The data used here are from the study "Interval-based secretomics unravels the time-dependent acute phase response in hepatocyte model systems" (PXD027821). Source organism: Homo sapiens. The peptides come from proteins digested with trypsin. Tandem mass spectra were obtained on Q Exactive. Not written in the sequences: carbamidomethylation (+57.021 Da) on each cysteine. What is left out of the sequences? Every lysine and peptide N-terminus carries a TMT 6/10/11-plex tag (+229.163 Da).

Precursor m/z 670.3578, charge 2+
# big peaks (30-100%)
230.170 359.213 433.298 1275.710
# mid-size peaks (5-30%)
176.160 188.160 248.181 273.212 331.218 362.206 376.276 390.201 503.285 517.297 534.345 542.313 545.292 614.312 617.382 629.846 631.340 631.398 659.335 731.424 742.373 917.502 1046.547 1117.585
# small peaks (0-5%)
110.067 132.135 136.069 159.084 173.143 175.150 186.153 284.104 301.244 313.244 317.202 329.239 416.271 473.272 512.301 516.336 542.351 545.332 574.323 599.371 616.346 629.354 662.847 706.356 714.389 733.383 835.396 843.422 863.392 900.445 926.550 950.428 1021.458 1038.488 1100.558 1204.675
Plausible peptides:
  EWNM(+15.99)TGK, probability 98%
Elemental formula: C53[13C]8H96N12[15N]2O17S; Calculated mass: 1338.7008 Da; Mass error: +0.2 ppm; Cleavages seen: 6 of 6; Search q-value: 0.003; From protein: SPATS2-like protein (SPATS2L, Q9NUQ6); Residues: 58-64; Organism: Homo sapiens; Precursor neutral mass: 1338.701 Da
Labelled peaks:
y(1)	376.276
y(2)	433.298
y(3)	534.345
b(1)	359.213
b(2)	545.292
b(3)	659.335
y(2)-17	416.271
y(3)-18	516.336
y(4)-64	617.382
y(5)-64	731.424
y(6)-64	917.502
b(4)-64	742.373
b(5)-64	843.422
b(6)-64	900.445
a(1)	331.218
a(2)	517.297
a(3)	631.340
cleaved tag	230.170